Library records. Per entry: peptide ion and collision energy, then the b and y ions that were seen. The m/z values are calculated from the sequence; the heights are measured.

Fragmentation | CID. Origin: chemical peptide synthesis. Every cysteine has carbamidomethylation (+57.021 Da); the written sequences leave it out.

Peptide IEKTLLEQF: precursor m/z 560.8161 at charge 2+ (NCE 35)
1007.5408,41 <y8>
955.5459,339 <b8>
878.4982,280 <y7>
827.4873,247 <b7>
750.4033,132 <y6>
698.4447,318 <b6>
649.3555,23 <y5>
585.3607,167 <b5>
536.2715,146 <y4>
504.2740,7 <y8^2+>
478.2766,1000 <b8^2+>
472.2766,46 <b4>
423.1874,153 <y3>
414.2473,25 <b7^2+>
371.2289,75 <b3>
349.7260,1 <b6^2+>
294.1448,103 <y2>
243.1339,115 <b2>
166.0863,104 <y1>

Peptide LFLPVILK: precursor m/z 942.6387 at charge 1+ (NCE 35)
829.5546,27 <y7>
796.5331,387 <b7>
683.4490,1000 <b6>
682.4861,278 <y6>
570.3650,614 <b5>
569.4021,755 <y5>
471.2966,27 <b4>
374.2438,84 <b3>
373.2809,114 <y3>

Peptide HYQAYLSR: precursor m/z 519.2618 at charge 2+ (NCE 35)
900.4574,510 <y7>
863.4046,18 <b7>
776.3726,40 <b6>
737.3940,1000 <y6>
663.2885,36 <b5>
609.3355,302 <y5>
538.2984,89 <y4>
500.2252,49 <b4>
450.7323,33 <y7^2+>
432.2060,2 <b7^2+>
429.1881,42 <b3>
388.6899,1 <b6^2+>
375.2350,41 <y3>
369.2007,1 <y6^2+>
305.1714,1 <y5^2+>
301.1295,596 <b2>
269.6528,1 <y4^2+>
262.1510,26 <y2>
250.6162,1 <b4^2+>
175.1190,17 <y1>

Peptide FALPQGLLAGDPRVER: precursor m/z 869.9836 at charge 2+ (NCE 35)
1591.8915,4 <y15>
1564.8481,39 <b15>
1520.8544,2 <y14>
1435.8057,7 <b14>
1407.7703,5 <y13>
1336.7372,5 <b13>
1310.7175,4 <y12>
1182.6589,8 <y11>
1180.6361,4 <b12>
1125.6375,2 <y10>
1083.5834,392 <b11>
1012.5534,20 <y9>
968.5564,26 <b10>
911.5349,87 <b9>
899.4694,20 <y8>
840.4978,77 <b8>
828.4323,42 <y7>
796.4493,21 <y15^2+>
771.4108,10 <y6>
760.9308,25 <y14^2+>
727.4138,52 <b7>
718.4064,11 <b14^2+>
704.3888,79 <y13^2+>
656.3839,1000 <y5>
655.8624,31 <y12^2+>
614.3297,41 <b6>
591.8331,7 <y11^2+>
563.3224,8 <y10^2+>
559.3311,5 <y4>
557.3082,12 <b5>
506.7803,2 <y9^2+>
429.2496,6 <b4>
403.2299,8 <y3>
332.1969,2 <b3>
304.1616,4 <y2>

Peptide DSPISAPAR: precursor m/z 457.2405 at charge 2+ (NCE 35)
798.4468,1 <y8>
739.3621,3 <b8>
711.4148,38 <y7>
668.3250,1 <b7>
614.3621,25 <y6>
571.2722,40 <b6>
501.2780,235 <y5>
500.2351,41 <b5>
414.2459,126 <y4>
413.2031,64 <b4>
399.7271,17 <y8^2+>
356.2110,1000 <y7^2+>
343.2088,120 <y3>
300.1190,9 <b3>
251.1426,1 <y5^2+>
246.1561,1 <y2>
207.6266,1 <y4^2+>
203.0663,11 <b2>
175.1190,10 <y1>

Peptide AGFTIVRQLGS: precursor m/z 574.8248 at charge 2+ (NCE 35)
1077.6051,1 <y10>
1043.5996,17 <b10>
1020.5837,5 <y9>
986.5782,299 <b9>
873.5153,418 <y8>
873.4941,418 <b8>
772.4676,187 <y7>
745.4355,156 <b7>
659.3835,855 <y6>
589.3344,85 <b6>
560.3151,337 <y5>
539.3062,11 <y10^2+>
522.3035,1000 <b10^2+>
510.7955,75 <y9^2+>
493.7927,947 <b9^2+>
490.2660,292 <b5>
437.2613,211 <y8^2+>
437.2507,211 <b8^2+>
404.2140,54 <y4>
377.1819,82 <b4>
373.2214,8 <b7^2+>
276.1554,61 <y3>
276.1343,61 <b3>
163.0713,5 <y2>

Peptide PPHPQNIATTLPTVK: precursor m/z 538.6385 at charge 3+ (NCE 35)
1057.6252,8 <y10>
1057.5425,8 <b10>
956.4948,11 <b9>
943.5823,7 <y9>
855.4471,130 <b8>
830.4982,371 <y8>
784.4100,125 <b7>
759.4611,793 <y7>
758.9277,18 <y14^2+>
734.4014,46 <b14^2+>
710.4014,2 <y13^2+>
684.8671,48 <b13^2+>
671.3260,205 <b6>
658.4134,266 <y6>
641.8719,80 <y12^2+>
634.3433,46 <b12^2+>
585.8170,115 <b11^2+>
557.3657,228 <y5>
557.2831,228 <b5>
529.3162,112 <y10^2+>
529.2749,112 <b10^2+>
478.7511,194 <b9^2+>
472.2948,18 <y9^2+>
444.2816,246 <y4>
429.2245,308 <b4>
428.2272,698 <b8^2+>
415.7527,27 <y8^2+>
392.7086,1000 <b7^2+>
380.2342,209 <y7^2+>
347.2289,4 <y3>
336.1666,141 <b6^2+>
332.1717,49 <b3>
329.7103,26 <y6^2+>
279.1865,24 <y5^2+>
279.1452,24 <b5^2+>
246.1812,7 <y2>
222.6445,3 <y4^2+>
215.1159,6 <b4^2+>
195.1128,4 <b2>
174.1181,1 <y3^2+>

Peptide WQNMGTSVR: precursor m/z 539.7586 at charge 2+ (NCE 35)
904.3982,32 <b8>
892.4305,53 <y8>
805.3298,4 <b7>
764.3719,1000 <y7>
718.2977,17 <b6>
650.3290,141 <y6>
617.2501,13 <b5>
560.2286,55 <b4>
519.2885,239 <y5>
462.2671,34 <y4>
446.7189,30 <y8^2+>
429.1881,88 <b3>
382.6896,3 <y7^2+>
361.2194,82 <y3>
315.1452,303 <b2>
274.1874,19 <y2>
260.1479,3 <y5^2+>
175.1190,31 <y1>

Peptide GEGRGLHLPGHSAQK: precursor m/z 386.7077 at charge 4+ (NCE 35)
974.5167,2 <y9>
917.4952,1 <b9>
837.4577,1 <y8>
820.4424,15 <b8>
724.3737,63 <y7>
707.3583,78 <b7>
699.3553,2 <b14^2+>
679.3760,1 <y13^2+>
635.3260,44 <b13^2+>
627.3209,31 <y6>
599.8074,10 <b12^2+>
572.8147,10 <y11^2+>
570.2994,82 <y5>
556.2914,56 <b11^2+>
544.3040,15 <y10^2+>
496.2673,31 <y14^3+>
487.7620,302 <y9^2+>
466.5726,414 <b14^3+>
459.2512,37 <b9^2+>
457.2154,68 <b5>
453.2531,340 <y13^3+>
434.2459,72 <y12^3+>
433.2405,305 <y4>
423.8864,53 <b13^3+>
419.2325,210 <y8^2+>
410.7249,601 <b8^2+>
400.2074,107 <b12^3+>
400.1939,107 <b4>
382.2122,11 <y11^3+>
371.1967,361 <b11^3+>
363.2051,290 <y10^3+>
362.6905,577 <y7^2+>
354.1828,1000 <b7^2+>
346.2085,104 <y3>
325.5104,169 <y9^3+>
314.1641,33 <y6^2+>
306.5032,3 <b9^3+>
285.6534,85 <y5^2+>
279.8241,11 <y8^3+>
275.1714,26 <y2>
274.1523,23 <b8^3+>
244.0928,12 <b3>
242.1294,18 <y7^3+>
236.4576,10 <b7^3+>
229.1113,10 <b5^2+>
217.1239,26 <y4^2+>
190.7713,3 <y5^3+>
187.0713,60 <b2>
147.1128,60 <y1>
138.0893,4 <y2^2+>